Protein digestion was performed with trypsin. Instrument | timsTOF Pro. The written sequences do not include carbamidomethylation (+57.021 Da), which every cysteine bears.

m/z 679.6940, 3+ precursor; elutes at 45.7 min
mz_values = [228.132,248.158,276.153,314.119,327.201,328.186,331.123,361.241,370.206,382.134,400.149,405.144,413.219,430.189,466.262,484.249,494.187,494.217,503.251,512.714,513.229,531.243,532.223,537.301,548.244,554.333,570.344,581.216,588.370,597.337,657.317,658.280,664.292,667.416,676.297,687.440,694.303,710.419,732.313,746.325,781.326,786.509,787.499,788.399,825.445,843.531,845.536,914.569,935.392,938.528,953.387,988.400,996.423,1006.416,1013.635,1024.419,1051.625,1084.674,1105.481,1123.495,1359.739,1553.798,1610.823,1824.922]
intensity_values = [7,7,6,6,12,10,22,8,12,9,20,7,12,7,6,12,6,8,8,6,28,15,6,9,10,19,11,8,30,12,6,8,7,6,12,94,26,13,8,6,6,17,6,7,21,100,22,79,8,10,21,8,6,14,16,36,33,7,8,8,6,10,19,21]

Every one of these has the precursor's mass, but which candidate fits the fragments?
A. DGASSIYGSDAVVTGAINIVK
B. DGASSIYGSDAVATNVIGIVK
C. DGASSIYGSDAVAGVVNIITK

It is C, DGASSIYGSDAVAGVVNIITK.

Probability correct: 90%
Annotation: 248.158 -> y_2, 327.201 -> internal VNI, 331.123 -> b_4, 361.241 -> y_3, 370.206 -> internal GVVN, 400.149 -> b_5-18, 513.229 -> b_6-18, 531.243 -> b_6, 588.370 -> y_5, 676.297 -> b_7-18, 687.440 -> y_6, 694.303 -> b_7, 786.509 -> y_7, 843.531 -> y_8, 914.569 -> y_9, 953.387 -> b_10, 996.423 -> a_11, 1006.416 -> b_11-18, 1013.635 -> y_10, 1024.419 -> b_11, 1084.674 -> y_11, 1105.481 -> b_12-18, 1123.495 -> b_12